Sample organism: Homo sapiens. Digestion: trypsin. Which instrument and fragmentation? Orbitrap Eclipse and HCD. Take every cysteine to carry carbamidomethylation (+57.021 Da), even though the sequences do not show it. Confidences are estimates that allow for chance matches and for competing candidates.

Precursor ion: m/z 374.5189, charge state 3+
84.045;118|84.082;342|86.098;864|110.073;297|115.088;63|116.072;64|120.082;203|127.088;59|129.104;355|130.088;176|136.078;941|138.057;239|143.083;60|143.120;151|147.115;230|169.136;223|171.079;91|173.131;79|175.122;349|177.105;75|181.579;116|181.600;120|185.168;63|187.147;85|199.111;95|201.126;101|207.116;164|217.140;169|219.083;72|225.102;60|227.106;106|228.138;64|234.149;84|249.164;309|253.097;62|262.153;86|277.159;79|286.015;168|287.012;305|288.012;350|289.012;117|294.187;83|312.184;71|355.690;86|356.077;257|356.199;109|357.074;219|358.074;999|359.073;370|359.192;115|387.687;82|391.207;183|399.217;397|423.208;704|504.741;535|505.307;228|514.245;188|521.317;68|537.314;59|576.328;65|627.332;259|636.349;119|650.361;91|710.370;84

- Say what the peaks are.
  y1 +R = 175.122; y2 +S = 262.153; y3 +H = 399.217; y4 +D = 514.245; y5 +L = 627.332; y6^2 +M[Oxidation] = 387.687; y7^2 +A = 423.208; y8^2 +Y = 504.741; b2 +LY = 277.159; y6-CH4SO = 710.370; y6-CH4SO^2 = 355.690; y7-CH4SO^2 = 391.207; a2 = 249.164; L/I immonium = 86.098; H immonium = 110.073; Y immonium = 136.078

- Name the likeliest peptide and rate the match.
  LYAM[Oxidation]LDHSR
Estimated probability: 99%

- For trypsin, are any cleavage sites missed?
  There are none.